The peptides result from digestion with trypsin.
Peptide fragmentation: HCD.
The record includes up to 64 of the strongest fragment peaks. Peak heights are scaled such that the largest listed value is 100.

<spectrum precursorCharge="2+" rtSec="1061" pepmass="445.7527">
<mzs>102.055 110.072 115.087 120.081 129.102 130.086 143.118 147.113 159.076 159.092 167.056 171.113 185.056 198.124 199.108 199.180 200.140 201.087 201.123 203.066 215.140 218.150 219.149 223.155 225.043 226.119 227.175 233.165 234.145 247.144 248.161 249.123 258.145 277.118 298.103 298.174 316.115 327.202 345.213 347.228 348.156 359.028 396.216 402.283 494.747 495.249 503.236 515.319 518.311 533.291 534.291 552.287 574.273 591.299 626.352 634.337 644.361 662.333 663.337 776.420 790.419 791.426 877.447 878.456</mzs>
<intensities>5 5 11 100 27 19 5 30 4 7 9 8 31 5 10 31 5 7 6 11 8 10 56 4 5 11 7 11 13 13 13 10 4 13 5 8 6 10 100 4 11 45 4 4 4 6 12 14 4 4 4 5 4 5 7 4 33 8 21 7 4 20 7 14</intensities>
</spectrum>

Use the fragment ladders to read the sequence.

The precursor is at m/z 445.7527, its charge is 2+, and its neutral mass is 889.491 Da.

y series, read from the C-terminus, beginning at water plus a proton (19.018):
y1 147.113: +128.095 = K
y2 248.161: +101.048 = T
y3 345.213: +97.052 = P
y5 515.319: +170.106 = possibly A + V, or G + L/I
y6 644.361: +129.042 = E
y7 791.426: +147.065 = F
Final y -> MH+: 99.07 = V

Partial sequence: VFE[gap 170.106]PTK.

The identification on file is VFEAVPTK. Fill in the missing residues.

AV weighs 170.106, for the gap of 170.106.
Its calculated mass is 889.491 Da, and the precursor gives 889.491.

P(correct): 99%
Peak labels:
* 120.081 = imm(F)
* 345.213 = y3
* 219.149 = a2
* 644.361 = y6
* 147.113 = y1
* 129.102 = y1-H2O
* 791.426 = y7
* 130.086 = y1-NH3
* 515.319 = y5
* 277.118 = internal FE
* 247.144 = b2
* 248.161 = y2
* 348.156 = internal FEA
* 199.108 = internal PT
* 327.202 = y3-H2O
* 249.123 = internal FE-CO
* 171.113 = internal AV
* 298.174 = internal VPT
* 626.352 = y6-H2O
* 201.087 = internal EA
* 143.118 = internal AV-CO
* 102.055 = imm(E)
* 396.216 = y7++